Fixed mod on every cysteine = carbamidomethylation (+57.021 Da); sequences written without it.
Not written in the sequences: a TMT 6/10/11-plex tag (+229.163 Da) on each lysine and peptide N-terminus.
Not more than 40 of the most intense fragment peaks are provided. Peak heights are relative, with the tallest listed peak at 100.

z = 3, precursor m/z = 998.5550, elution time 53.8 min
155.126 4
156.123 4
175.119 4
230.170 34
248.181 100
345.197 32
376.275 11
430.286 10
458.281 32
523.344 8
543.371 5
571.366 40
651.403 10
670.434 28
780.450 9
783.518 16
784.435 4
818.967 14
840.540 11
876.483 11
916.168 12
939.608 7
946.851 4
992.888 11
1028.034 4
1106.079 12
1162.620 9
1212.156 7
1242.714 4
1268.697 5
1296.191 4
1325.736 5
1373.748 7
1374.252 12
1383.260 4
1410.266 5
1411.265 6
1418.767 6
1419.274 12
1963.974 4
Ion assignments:
376.275  y1 +K
818.967  y10++
1028.034  y14++
1106.079  y16++ +GV
1162.620  y17++ +L
1212.156  y18++ +V
1268.697  y19++ +I
345.197  b1 +D
458.281  b2 +I
571.366  b3 +I
670.434  b4 +V
783.518  b5 +L
840.540  b6 +G
939.608  b7 +V
1242.714  b10 +STD
430.286  a2
543.371  a3
992.888  prec-NH3+++
230.170  intact tag
First choice: DIIVLGVSTDDSSSHEQFKTK (99%)
Modified residues: only the fixed ones
Monoisotopic mass: 2992.6326 Da
Explained intensity: 56%
Backbone bonds with an ion: 10 of 20
Neutral mass: 2992.643 Da

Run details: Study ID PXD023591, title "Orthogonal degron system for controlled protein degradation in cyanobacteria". Sample: Synechococcus elongatus PCC 7942 = FACHB-805. Conditions of this sample: strain: PCC 7942; method: TMT labelling, nanoLC-MS/MS Q Exactive HF-X, HCD DDA; mixed conditions: uninduced, 2 h induced, 4 h induced degron system (3 replicates each). enzyme=trypsin.